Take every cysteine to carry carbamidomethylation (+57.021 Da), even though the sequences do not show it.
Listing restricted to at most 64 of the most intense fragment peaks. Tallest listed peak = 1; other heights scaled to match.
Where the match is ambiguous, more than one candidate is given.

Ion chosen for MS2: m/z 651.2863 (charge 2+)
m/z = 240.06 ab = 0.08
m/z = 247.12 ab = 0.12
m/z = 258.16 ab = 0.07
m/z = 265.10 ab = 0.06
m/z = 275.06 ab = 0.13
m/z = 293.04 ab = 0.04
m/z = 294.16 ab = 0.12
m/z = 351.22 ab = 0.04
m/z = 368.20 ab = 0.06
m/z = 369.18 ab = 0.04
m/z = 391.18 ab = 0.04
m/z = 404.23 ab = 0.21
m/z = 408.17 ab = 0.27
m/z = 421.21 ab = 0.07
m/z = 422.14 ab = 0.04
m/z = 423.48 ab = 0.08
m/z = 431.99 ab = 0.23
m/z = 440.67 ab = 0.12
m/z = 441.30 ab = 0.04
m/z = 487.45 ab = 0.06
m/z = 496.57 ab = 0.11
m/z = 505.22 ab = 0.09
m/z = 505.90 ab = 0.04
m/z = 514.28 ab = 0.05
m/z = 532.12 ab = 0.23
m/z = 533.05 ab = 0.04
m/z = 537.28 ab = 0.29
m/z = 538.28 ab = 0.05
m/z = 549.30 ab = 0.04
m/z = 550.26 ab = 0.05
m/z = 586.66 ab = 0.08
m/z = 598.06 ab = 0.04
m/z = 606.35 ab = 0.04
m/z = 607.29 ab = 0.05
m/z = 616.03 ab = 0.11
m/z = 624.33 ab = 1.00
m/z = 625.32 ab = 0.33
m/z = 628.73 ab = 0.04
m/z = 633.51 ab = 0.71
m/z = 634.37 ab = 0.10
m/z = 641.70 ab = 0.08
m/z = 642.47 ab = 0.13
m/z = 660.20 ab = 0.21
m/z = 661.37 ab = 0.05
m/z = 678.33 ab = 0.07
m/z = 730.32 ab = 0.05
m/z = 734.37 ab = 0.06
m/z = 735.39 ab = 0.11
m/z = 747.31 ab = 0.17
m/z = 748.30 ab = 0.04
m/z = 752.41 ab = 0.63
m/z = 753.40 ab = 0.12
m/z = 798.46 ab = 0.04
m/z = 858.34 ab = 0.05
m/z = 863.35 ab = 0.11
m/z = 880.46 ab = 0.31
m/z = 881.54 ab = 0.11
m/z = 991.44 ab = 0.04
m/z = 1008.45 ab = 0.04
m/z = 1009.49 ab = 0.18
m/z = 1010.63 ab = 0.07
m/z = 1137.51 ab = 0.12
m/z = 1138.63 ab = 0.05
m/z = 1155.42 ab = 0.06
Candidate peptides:
#1 EYEQQSENFK - 0.99
PTMs: none; Elemental formula: C56H80N14O22; Mass error: +0.7 ppm; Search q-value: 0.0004; Protein's organism: Bacillus subtilis; Observed mass: 1300.558 Da; Termini: one end was not made by the enzyme
Labelled peaks: y5 at 624.33, y6 at 752.41, y5 iso1 at 625.32, y7 at 880.46, y4 at 537.28, y3 at 408.17, b4-H2O at 532.12, b3-H2O at 404.23, b5-H2O at 660.20, y8 at 1009.49, b6-H2O at 747.31, b2-H2O at 275.06, precursor-H2O^2+ at 642.47, y7^2+ at 440.67, y6 iso1 at 753.40, b9-H2O at 1137.51, y2 at 294.16, y6-NH3 at 735.39, y7 iso1 at 881.54, y7-NH3 at 863.35, y8^2+ at 505.22, b5 at 678.33, y8 iso1 at 1010.63, y6-H2O at 734.37, a2 at 265.10, b9 at 1155.42, y5-NH3 at 607.29, b9-H2O iso1 at 1138.63, y4 iso1 at 538.28, b4 at 550.26, b2 at 293.04, b3 at 422.14, y5-H2O at 606.35, b4-H2O iso1 at 533.05, b8 at 1008.45, y3-NH3 at 391.18

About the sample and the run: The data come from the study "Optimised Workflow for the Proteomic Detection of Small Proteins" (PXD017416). In terms of species, the sample is from Bacillus subtilis subsp. subtilis str. 168. The protease used was trypsin. Frag. method: CID. Low-resolution MS/MS; allow 0.5 m/z on fragment masses.